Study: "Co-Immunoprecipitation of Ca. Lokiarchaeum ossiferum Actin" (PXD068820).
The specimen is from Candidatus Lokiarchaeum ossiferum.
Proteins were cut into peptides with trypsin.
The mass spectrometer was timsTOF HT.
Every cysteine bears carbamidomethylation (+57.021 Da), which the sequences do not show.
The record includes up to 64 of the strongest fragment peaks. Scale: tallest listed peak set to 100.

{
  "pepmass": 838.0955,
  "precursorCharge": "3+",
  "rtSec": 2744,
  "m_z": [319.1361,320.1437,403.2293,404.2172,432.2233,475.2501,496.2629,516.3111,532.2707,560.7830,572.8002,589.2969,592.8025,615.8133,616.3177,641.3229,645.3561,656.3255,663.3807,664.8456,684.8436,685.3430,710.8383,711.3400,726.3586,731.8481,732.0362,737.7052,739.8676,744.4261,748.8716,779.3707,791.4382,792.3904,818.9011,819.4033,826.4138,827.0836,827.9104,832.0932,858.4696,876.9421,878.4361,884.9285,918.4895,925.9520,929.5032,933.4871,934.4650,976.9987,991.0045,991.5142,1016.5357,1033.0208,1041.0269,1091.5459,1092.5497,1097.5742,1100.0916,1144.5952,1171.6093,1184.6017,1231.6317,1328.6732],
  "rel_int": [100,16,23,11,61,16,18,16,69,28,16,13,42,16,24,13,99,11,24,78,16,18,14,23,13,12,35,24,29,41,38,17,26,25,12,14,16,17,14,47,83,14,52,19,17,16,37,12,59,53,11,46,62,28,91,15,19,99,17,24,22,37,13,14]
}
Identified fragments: -
Leading candidate: unknown